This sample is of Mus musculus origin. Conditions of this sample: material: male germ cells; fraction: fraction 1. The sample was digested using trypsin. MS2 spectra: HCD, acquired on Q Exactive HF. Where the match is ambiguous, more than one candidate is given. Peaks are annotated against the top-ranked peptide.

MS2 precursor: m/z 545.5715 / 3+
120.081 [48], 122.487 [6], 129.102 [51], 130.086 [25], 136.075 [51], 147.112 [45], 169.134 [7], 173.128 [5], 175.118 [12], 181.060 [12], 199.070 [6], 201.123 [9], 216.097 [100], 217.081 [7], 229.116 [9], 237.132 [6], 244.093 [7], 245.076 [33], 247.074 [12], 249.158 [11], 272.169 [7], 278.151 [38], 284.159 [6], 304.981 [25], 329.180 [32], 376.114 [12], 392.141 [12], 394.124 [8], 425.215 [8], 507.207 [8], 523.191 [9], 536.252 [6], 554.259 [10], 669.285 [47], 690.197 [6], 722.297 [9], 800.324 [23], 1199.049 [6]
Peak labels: y1 +K at 147.11 | y2 +M at 278.15 | y3 +F at 425.22 | y4 +E at 554.26 | y5 +D at 669.29 | y6 +M at 800.32 | b2 +SQ at 216.10 | b3 +L at 329.18 | b6 +YDD at 722.30 | y1-H2O at 129.10 | y1-NH3 at 130.09 | y4-H2O at 536.25 | b2-NH3 at 199.07 | internal DL-CO at 201.12 | internal DE-CO at 217.08 | internal DL at 229.12 | internal DE at 245.08 | internal MD at 247.07 | internal MDE at 376.11 | internal DEF at 392.14 | internal YDD at 394.12 | internal LYDD at 507.21 | immonium F at 120.08 | immonium Y at 136.08
First choice: SQLYDDLMDEFMK (0.99)
PTMs: none; Molecular formula: C71H107N15O25S2; Precursor mass error: -4.7 ppm; Intensity explained: 83%; Source protein: NAD-dependent malic enzyme, mitochondrial (Me2, Q99KE1); Residues: 228-240; Measured neutral mass: 1633.693 Da; Order not shown by the fragments: S1-Q2, Y4-D6